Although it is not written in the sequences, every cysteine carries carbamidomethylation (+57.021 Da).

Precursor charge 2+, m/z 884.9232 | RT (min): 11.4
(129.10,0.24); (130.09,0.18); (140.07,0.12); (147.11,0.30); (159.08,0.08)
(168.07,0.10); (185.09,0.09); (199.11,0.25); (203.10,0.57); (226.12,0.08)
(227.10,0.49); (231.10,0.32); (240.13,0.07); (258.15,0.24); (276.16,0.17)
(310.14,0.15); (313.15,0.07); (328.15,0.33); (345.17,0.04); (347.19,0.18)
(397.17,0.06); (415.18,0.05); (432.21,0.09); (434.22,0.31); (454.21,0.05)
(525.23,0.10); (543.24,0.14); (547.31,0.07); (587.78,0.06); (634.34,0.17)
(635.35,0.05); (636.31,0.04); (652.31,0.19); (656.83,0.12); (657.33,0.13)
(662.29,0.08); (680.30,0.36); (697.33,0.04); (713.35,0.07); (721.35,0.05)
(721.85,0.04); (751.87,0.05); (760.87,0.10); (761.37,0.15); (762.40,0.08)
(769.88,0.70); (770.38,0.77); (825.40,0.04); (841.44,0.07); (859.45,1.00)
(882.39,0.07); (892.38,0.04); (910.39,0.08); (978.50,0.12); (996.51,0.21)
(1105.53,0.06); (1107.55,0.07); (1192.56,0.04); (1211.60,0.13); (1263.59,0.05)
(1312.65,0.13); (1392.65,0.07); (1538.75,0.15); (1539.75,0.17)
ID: TEPETSQHPQSLSAEK
Reliability: very strong
Could also be: none found
Modified residues: none | Formula: C73H117N21O30 | Monoisotopic mass: 1767.8275 Da | Mass error: +2.4 ppm | Intensity explained: 86% | Bonds covered: 13 of 15 | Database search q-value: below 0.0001 | Source protein: FERM domain-containing protein (EPB41L3, A0ABI7W948) | Protein positions: 1177-1192 | Protein's organism: Felis catus | Precursor neutral mass: 1767.832 Da | Stretches of unproven order: T1-E2, S6-Q7
Labelled peaks:
(129.10,0.24) (y1-H2O); (130.09,0.18) (y1-NH3); (140.07,0.12) (unknown); (147.11,0.30) (y1); (159.08,0.08) (int. SA)
(168.07,0.10) (unknown); (185.09,0.09) (unknown); (199.11,0.25) (int. EP-CO); (203.10,0.57) (a2); (226.12,0.08) (int. PQ)
(227.10,0.49) (int. EP); (231.10,0.32) (b2); (240.13,0.07) (unknown); (258.15,0.24) (y2-H2O); (276.16,0.17) (y2)
(310.14,0.15) (b3-H2O); (313.15,0.07) (int. PQS); (328.15,0.33) (b3); (345.17,0.04) (unknown); (347.19,0.18) (y3)
(397.17,0.06) (unknown); (415.18,0.05) (int. PETS); (432.21,0.09) (unknown); (434.22,0.31) (y4); (454.21,0.05) (int. TSQH)
(525.23,0.10) (unknown); (543.24,0.14) (int. PETSQ); (547.31,0.07) (y5); (587.78,0.06) (unknown); (634.34,0.17) (y6)
(635.35,0.05) (unknown); (636.31,0.04) (unknown); (652.31,0.19) (unknown); (656.83,0.12) (y12++); (657.33,0.13) (y12++ isotope)
(662.29,0.08) (unknown); (680.30,0.36) (int. PETSQH); (697.33,0.04) (unknown); (713.35,0.07) (unknown); (721.35,0.05) (y13++)
(721.85,0.04) (unknown); (751.87,0.05) (unknown); (760.87,0.10) (y14-H2O++); (761.37,0.15) (y14-NH3++); (762.40,0.08) (y7)
(769.88,0.70) (y14++); (770.38,0.77) (y14++ isotope); (825.40,0.04) (y15-H2O++); (841.44,0.07) (y8-H2O); (859.45,1.00) (y8)
(882.39,0.07) (a8); (892.38,0.04) (b8-H2O); (910.39,0.08) (b8); (978.50,0.12) (y9-H2O); (996.51,0.21) (y9)
(1105.53,0.06) (unknown); (1107.55,0.07) (y10-NH3); (1192.56,0.04) (unknown); (1211.60,0.13) (y11); (1263.59,0.05) (unknown)
(1312.65,0.13) (y12); (1392.65,0.07) (unknown); (1538.75,0.15) (y14); (1539.75,0.17) (y14 isotope)

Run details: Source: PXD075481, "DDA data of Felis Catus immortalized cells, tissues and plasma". This one is from Felis catus. Conditions of this sample: material: brain tissue; health: healthy. Peptides were generated by digestion with trypsin. The measurements used Q Exactive HF as the mass spectrometer and HCD for fragmentation.